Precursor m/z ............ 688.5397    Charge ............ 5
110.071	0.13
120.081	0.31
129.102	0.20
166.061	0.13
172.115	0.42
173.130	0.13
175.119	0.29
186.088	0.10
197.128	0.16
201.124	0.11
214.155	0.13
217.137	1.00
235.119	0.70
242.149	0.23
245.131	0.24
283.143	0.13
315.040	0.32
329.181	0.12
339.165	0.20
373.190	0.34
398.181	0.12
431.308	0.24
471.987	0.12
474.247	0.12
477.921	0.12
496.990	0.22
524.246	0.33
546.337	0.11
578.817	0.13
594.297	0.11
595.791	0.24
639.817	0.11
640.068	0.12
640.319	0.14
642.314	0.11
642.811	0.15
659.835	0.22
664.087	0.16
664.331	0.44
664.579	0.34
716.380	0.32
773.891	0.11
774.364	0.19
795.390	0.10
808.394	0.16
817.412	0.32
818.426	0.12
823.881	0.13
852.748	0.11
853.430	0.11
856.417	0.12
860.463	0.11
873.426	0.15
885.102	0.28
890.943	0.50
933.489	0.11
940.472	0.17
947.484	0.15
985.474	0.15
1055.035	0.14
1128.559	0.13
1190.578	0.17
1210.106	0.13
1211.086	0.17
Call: MLQINADPHYFTQVFSDLKNESGQEDKKR [99%]
Elemental formula: C150H232N42O49S
Calculated monoisotopic mass: 3437.6674 Da
Precursor error: -1.5 ppm
Organism: Homo sapiens
Neutral mass: 3437.662 Da
Explained peaks: 110.071 imm. H, 120.081 imm. F, 175.119 y1, 186.088 int NA, 214.155 int LQ-CO, 217.137 a2, 235.119 int PH, 242.149 int LQ, 245.131 b2, 329.181 int TQV, 373.190 b3, 398.181 int PHY, 431.308 y3, 474.247 y8++, 477.921 y12+++, 546.337 y4, 594.297 y15+++, 595.791 y10++, 659.835 y11++, 716.380 y12++, 773.891 y13++, 808.394 y14-H2O++, 817.412 y14++, 852.748 y21+++, 860.463 y7, 885.102 y22+++, 890.943 y15++, 940.472 y16++, 947.484 y8, 1055.035 y18++, 1128.559 y19++, 1190.578 y10, 1210.106 y20++

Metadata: The sample is from Homo sapiens. Proteins were digested with trypsin. Method used for fragmentation: HCD.